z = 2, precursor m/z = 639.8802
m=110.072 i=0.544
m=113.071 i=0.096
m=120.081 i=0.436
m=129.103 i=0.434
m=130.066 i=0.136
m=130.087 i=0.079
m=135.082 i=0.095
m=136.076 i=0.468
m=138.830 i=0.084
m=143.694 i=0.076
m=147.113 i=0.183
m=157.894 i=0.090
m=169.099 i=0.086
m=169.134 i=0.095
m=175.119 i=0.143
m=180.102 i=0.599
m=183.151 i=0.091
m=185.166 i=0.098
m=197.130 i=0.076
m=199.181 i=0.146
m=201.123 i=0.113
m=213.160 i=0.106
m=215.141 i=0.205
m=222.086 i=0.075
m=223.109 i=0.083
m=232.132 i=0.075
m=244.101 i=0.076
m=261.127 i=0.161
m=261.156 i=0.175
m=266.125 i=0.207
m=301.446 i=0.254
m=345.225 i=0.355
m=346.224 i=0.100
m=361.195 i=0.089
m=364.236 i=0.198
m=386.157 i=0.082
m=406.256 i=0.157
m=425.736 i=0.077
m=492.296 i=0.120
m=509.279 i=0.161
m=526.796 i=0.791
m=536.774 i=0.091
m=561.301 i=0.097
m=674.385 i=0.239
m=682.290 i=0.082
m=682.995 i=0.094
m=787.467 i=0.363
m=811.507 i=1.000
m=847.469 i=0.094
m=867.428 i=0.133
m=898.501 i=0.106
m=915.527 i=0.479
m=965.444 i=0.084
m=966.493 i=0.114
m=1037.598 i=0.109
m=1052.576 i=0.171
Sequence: LIHQLLTDIGR
Estimated probability: 99%
Calculated mass: 1277.7456 Da | Mass error: +0.2 ppm | Backbone bonds with an ion: 7 of 10 | Protein: Serine/threonine-protein kinase TOR (mtor, A0A8M1NB07) | Protein positions: 1922-1932 | Protein's organism: Danio rerio
Peak labels:
ion	m/z
imm. H	110.072
y(1)	175.119
a(2)	199.181
y(3)	345.225
b(3)-H2O	346.224
b(3)	364.236
b(4)	492.296
y(9)++	526.796
y(5)	561.301
y(6)	674.385
y(7)	787.467
y(8)-NH3	898.501
y(8)	915.527
y(9)	1052.576

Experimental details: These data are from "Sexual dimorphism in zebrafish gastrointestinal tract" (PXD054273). The sample comes from Danio rerio. Label-free proteomics of the zebrafish gastrointestinal tract to identify proteins underlying sexual dimorphism in digestion, absorption and drug metabolism. Sample conditions: material: gastrointestinal tract. Proteolysis: trypsin. How were the spectra acquired? On Q Exactive HF, using HCD.